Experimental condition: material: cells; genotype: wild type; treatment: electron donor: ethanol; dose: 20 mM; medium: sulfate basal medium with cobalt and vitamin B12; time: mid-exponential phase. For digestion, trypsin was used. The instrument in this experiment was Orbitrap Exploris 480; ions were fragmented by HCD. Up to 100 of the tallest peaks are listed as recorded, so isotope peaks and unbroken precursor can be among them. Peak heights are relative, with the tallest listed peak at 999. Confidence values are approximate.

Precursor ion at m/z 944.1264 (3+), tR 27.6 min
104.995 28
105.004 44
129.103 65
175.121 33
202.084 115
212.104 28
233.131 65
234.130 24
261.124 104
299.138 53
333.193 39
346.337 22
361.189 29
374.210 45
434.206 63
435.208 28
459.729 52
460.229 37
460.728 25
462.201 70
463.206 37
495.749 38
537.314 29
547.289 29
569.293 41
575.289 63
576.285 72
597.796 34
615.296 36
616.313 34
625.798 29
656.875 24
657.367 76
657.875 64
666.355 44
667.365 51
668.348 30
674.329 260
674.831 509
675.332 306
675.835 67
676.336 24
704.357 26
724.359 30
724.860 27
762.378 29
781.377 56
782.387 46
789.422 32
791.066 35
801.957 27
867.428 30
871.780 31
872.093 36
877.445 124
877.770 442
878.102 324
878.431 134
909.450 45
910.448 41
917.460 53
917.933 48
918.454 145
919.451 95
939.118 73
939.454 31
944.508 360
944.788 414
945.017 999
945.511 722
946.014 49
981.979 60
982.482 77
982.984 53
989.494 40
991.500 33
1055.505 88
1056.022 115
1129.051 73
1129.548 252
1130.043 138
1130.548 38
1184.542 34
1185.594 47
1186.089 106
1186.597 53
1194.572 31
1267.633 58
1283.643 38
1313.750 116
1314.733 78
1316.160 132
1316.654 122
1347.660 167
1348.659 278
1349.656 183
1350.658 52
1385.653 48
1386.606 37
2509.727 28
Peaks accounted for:
  175.121 y1+
  202.084 b2+
  212.104 int PGG
  299.138 b3+
  374.210 int PYI
  434.206 a4+
  435.208 a4+ isotope
  459.729 y7++
  460.229 y7++ isotope
  460.728 y7++ 2nd isotope
  462.201 b4+
  463.206 b4+ isotope
  537.314 y4+
  547.289 a5+
  575.289 b5+
  625.798 y11++
  666.355 y5+
  668.348 int PYIFF
  674.329 y12++
  704.357 b6-H2O+
  781.377 y6+
  782.387 y6+ isotope
  918.454 y7+
  919.451 y7+ isotope
  989.494 y8+
  1347.660 y12+
Sequence: SNPYIFFKEEEVPGGFAHDEKAYR
How sure: 99%
Formula: C131H184N32O39 | Monoisotopic mass: 2829.3398 Da | Precursor mass error: +6.2 ppm | Share of listed intensity explained: 17% | Cleavages seen: 12 of 23 | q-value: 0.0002 | Neutral mass: 2829.357 Da | Residues the ladder does not order: S1-N2, F6-V12, G14-F16, K21-Y23